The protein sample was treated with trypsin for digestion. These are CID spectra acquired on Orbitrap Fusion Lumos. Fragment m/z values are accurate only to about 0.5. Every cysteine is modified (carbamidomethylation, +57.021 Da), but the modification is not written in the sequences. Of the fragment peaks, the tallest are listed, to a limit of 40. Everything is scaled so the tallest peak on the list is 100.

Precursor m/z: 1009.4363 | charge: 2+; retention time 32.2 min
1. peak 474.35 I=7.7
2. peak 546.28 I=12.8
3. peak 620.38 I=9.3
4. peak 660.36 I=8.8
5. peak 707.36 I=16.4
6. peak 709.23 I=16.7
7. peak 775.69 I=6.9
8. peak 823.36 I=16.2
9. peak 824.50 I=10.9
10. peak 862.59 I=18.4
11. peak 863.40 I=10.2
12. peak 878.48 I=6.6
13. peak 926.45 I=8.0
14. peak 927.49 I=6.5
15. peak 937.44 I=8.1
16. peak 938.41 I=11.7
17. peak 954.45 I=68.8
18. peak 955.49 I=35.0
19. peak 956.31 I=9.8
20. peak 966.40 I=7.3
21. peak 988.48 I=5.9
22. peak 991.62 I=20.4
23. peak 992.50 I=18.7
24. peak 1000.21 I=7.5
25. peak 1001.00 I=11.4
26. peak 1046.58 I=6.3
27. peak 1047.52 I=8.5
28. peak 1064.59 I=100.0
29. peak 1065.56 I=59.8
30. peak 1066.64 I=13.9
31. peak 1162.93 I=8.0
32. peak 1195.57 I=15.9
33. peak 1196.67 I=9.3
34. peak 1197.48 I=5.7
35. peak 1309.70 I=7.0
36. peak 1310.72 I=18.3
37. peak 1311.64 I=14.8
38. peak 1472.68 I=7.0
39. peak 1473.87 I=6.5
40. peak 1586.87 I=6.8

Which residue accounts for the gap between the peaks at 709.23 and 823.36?
Observed difference: 114.13. Matching residue: asparagine (N). Residue mass: 114.04.

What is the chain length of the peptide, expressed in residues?
It has 17 residues.

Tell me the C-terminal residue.
R = arginine.

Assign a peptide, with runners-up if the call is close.
YMHNYNMPPYSTGETGR (prob. 99%)

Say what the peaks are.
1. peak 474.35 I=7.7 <?>
2. peak 546.28 I=12.8 <b(4)+>
3. peak 620.38 I=9.3 <y(6)+>
4. peak 660.36 I=8.8 <?>
5. peak 707.36 I=16.4 <y(7)+>
6. peak 709.23 I=16.7 <b(5)+>
7. peak 775.69 I=6.9 <?>
8. peak 823.36 I=16.2 <b(6)+>
9. peak 824.50 I=10.9 <b(6)+ isotope>
10. peak 862.59 I=18.4 <y(15)++>
11. peak 863.40 I=10.2 <?>
12. peak 878.48 I=6.6 <?>
13. peak 926.45 I=8.0 <a(7)+>
14. peak 927.49 I=6.5 <?>
15. peak 937.44 I=8.1 <b(7)-NH3+>
16. peak 938.41 I=11.7 <?>
17. peak 954.45 I=68.8 <b(7)+>
18. peak 955.49 I=35.0 <b(7)+ isotope>
19. peak 956.31 I=9.8 <?>
20. peak 966.40 I=7.3 <?>
21. peak 988.48 I=5.9 <?>
22. peak 991.62 I=20.4 <?>
23. peak 992.50 I=18.7 <?>
24. peak 1000.21 I=7.5 <?>
25. peak 1001.00 I=11.4 <?>
26. peak 1046.58 I=6.3 <y(10)-H2O+>
27. peak 1047.52 I=8.5 <y(10)-NH3+>
28. peak 1064.59 I=100.0 <y(10)+>
29. peak 1065.56 I=59.8 <y(10)+ isotope>
30. peak 1066.64 I=13.9 <?>
31. peak 1162.93 I=8.0 <?>
32. peak 1195.57 I=15.9 <y(11)+>
33. peak 1196.67 I=9.3 <y(11)+ isotope>
34. peak 1197.48 I=5.7 <?>
35. peak 1309.70 I=7.0 <y(12)+>
36. peak 1310.72 I=18.3 <?>
37. peak 1311.64 I=14.8 <b(10)+>
38. peak 1472.68 I=7.0 <y(13)+>
39. peak 1473.87 I=6.5 <y(13)+ isotope>
40. peak 1586.87 I=6.8 <y(14)+>

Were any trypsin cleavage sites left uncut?
No missed cleavages.